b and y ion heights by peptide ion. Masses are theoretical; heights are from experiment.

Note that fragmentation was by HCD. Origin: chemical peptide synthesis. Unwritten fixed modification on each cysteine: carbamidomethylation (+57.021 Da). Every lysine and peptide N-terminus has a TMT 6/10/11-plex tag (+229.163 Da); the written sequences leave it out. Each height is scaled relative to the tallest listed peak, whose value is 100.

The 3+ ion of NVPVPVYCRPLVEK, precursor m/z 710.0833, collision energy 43
```
344.2131/100% [b1]
376.2757/25% [y1]
407.7654/1% [y5++]
443.2816/52% [b2]
485.8160/1% [y6++]
505.3183/14% [y2]
540.3343/6% [b3]
565.8313/1% [y7++]
604.3867/9% [y3]
639.4027/28% [b4]
647.3630/2% [y8++]
717.4708/4% [y4]
745.4236/12% [y10++]
794.9578/1% [y11++]
814.5236/19% [y5]
835.5239/4% [b6]
843.4841/7% [y12++]
1489.8398/3% [y10]
1685.9611/1% [y12]
```

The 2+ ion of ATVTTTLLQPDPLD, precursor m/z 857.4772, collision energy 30
```
247.1288/8% [y2]
301.2073/4% [b1]
344.1816/100% [y3]
402.2550/5% [b2]
459.2086/8% [y4]
501.3234/11% [b3]
556.2613/48% [y5]
602.3711/9% [b4]
684.3199/4% [y6]
703.4188/8% [b5]
804.4664/23% [b6]
917.5505/26% [b7]
1030.6345/23% [b8]
1158.6931/24% [b9]
1370.7728/3% [b11]
```

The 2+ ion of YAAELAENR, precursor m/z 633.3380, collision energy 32
```
175.1190/39% [y1]
289.1619/100% [y2]
393.2336/38% [b1]
418.2045/3% [y3]
464.2707/23% [b2]
489.2416/7% [y4]
535.3077/18% [b3]
602.3256/35% [y5]
664.3503/68% [b4]
731.3682/8% [y6]
777.4344/47% [b5]
802.4053/20% [y7]
848.4716/44% [b6]
873.4424/43% [y8]
977.5141/56% [b7]
1091.5570/16% [b8]
```

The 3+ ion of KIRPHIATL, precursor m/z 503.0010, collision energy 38
```
132.1019/16% [y1]
233.1496/35% [y2]
294.2177/3% [b1++]
350.7597/2% [b2++]
428.8103/9% [b3++]
477.3367/5% [b4++]
545.8661/100% [b5++]
587.4281/2% [b1]
602.4081/34% [b6++]
637.9267/43% [b7++]
688.4506/7% [b8++]
920.5676/2% [y8]
1090.7250/2% [b5]
```

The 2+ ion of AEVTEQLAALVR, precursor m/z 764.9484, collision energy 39
```
175.1190/100% [y1]
274.1874/10% [y2]
301.2073/51% [b1]
387.2714/7% [y3]
430.2499/100% [b2]
458.3085/13% [y4]
529.3184/49% [b3]
630.3660/35% [b4]
642.4297/14% [y6]
759.4086/43% [b5]
770.4883/35% [y7]
887.4672/89% [b6]
899.5309/18% [y8]
1000.5513/77% [b7]
1071.5884/35% [b8]
1099.6470/39% [y10]
1142.6255/38% [b9]
1228.6896/33% [y11]
1255.7096/14% [b10]
```

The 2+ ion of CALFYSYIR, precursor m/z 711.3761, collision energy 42
```
175.1190/100% [y1]
288.2030/11% [y2]
390.2009/44% [b1]
451.2664/7% [y3]
461.2380/50% [b2]
538.2984/10% [y4]
574.3220/71% [b3]
701.3617/11% [y5]
721.3904/59% [b4]
848.4301/10% [y6]
884.4538/23% [b5]
961.5142/6% [y7]
971.4858/18% [b6]
1032.5513/12% [y8]
```

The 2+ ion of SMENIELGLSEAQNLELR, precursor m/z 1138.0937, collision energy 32
```
175.1190/60% [y1]
288.2030/80% [y2]
317.2022/60% [b1]
448.2427/40% [b2]
577.2853/80% [b3]
691.3282/80% [b4]
804.4123/80% [b5]
843.4683/40% [y7]
933.4549/100% [b6]
1046.5389/60% [b7]
1059.5430/40% [y9]
1103.5604/20% [b8]
1216.6445/20% [b9]
1229.6484/60% [y11]
1342.7325/40% [y12]
1471.7751/20% [y13]
```

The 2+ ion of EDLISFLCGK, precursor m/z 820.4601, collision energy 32
```
359.2128/25% [b1]
376.2757/20% [y1]
433.2972/29% [y2]
474.2397/100% [b2]
587.3238/58% [b3]
593.3278/46% [y3]
700.4079/62% [b4]
706.4119/36% [y4]
787.4399/27% [b5]
853.4803/30% [y5]
934.5083/23% [b6]
940.5123/88% [y6]
1047.5924/24% [b7]
1053.5964/32% [y7]
1166.6805/47% [y8]
1207.6230/11% [b8]
1281.7074/21% [y9]
```

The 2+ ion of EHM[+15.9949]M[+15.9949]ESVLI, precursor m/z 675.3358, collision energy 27
```
245.1860/12% [y2]
395.6749/3% [b4++]
460.1962/28% [b5++]
496.2717/4% [b2]
503.7122/69% [b6++]
553.2464/100% [b7++]
609.7885/72% [b8++]
919.3851/3% [b5]
1006.4171/3% [b6]
1105.4856/9% [b7]
```

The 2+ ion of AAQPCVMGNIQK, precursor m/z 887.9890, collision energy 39
```
301.2073/63% [b1]
372.2444/92% [b2]
376.2757/47% [y1]
500.3030/100% [b3]
504.3343/36% [y2]
597.3558/2% [b4]
617.4184/16% [y3]
731.4613/11% [y4]
757.3864/19% [b5]
788.4828/28% [y5]
856.4548/22% [b6]
919.5233/23% [y6]
987.4953/6% [b7]
1018.5917/7% [y7]
1044.5168/4% [b8]
1158.5597/8% [b9]
1178.6223/3% [y8]
1275.6750/25% [y9]
```

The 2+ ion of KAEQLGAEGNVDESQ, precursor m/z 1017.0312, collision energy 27
```
147.0764/12% [y1]
234.1084/23% [y2]
363.1510/4% [y3]
478.1780/10% [y4]
577.2464/7% [y5]
578.8582/10% [b7++]
587.4281/17% [b1]
643.3795/31% [b8++]
658.4652/7% [b2]
671.8902/10% [b9++]
691.2893/3% [y6]
728.9116/49% [b10++]
748.3108/11% [y7]
778.4459/62% [b11++]
787.5078/15% [b3]
835.9594/100% [b12++]
877.3534/6% [y8]
900.4806/82% [b13++]
915.5664/12% [b4]
943.9966/47% [b14++]
948.3905/2% [y9]
1005.4120/7% [y10]
1028.6505/17% [b5]
1085.6719/6% [b6]
1118.4960/2% [y11]
1156.7090/9% [b7]
1246.5546/1% [y12]
1285.7516/9% [b8]
1342.7731/2% [b9]
1456.8160/2% [b10]
1555.8844/1% [b11]
```